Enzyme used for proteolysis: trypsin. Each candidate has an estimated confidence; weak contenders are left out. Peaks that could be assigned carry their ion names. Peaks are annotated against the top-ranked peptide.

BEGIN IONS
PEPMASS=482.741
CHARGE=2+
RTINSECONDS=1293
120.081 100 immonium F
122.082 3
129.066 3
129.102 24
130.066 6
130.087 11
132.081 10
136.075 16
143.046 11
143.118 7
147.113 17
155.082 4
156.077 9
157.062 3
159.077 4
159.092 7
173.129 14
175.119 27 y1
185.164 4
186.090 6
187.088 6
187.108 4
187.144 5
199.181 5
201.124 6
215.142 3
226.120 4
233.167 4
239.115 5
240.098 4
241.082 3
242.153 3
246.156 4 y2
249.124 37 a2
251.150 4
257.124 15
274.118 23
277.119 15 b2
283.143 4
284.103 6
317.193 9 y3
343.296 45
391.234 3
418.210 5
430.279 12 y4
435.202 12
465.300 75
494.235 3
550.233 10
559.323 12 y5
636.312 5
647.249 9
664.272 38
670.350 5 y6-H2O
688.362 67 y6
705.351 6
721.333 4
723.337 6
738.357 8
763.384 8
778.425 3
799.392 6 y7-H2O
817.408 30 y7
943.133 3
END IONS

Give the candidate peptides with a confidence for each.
{"FEEELAAR": "99%"}